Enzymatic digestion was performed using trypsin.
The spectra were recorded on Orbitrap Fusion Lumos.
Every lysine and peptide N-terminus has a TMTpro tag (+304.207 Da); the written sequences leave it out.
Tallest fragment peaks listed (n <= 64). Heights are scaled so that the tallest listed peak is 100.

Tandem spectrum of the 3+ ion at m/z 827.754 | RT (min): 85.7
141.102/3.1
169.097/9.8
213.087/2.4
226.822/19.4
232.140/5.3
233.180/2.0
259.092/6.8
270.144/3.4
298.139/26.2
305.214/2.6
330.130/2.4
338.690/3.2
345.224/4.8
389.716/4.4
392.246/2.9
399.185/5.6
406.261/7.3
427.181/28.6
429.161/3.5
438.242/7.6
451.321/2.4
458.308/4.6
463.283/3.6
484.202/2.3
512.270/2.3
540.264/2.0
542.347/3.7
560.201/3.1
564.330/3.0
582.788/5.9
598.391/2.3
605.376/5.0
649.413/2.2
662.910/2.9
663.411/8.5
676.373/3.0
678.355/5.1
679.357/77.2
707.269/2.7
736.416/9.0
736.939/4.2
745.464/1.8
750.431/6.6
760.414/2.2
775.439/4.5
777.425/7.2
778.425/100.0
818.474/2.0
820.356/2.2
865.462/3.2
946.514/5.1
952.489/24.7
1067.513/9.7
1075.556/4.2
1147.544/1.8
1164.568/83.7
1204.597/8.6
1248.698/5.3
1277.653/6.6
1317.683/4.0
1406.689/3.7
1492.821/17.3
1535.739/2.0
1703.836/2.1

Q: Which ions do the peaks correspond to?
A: 778.43 [b5] | 1164.57 [y10] | 679.36 [b4] | 427.18 [internal PAEE] | 298.14 [internal PAE] | 952.49 [y8] | 169.10 [internal PA] | 1067.51 [y9] | 736.42 [y6] | 1204.60 [b9] | 259.09 [internal EE] | 750.43 [a5] | 1277.65 [y11] | 582.79 [y10(2+)] | 232.14 [y2] | 946.51 [b7] | 605.38 [y5] | 345.22 [y3] | 458.31 [y4] | 1075.56 [b8] | 1317.68 [b10] | 1406.69 [y12] | 463.28 [b2] | 429.16 [internal PDSE] | 865.46 [y7] | 560.20 [internal PDSEM] | 141.10 [internal PA-CO] | 564.33 [b3] | 392.25 [b1] | 707.27 [internal PDSEMF] | 305.21 [intact tag] | 213.09 [internal PD] | 330.13 [internal AEE] | 760.41 [b5-H2O] | 1703.84 [y15] | 1535.74 [y13] | 540.26 [internal PAEEL] | 1147.54 [y10-NH3]

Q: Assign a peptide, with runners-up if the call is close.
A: SATDVPAEELPDSEMFLLGR, probability 99%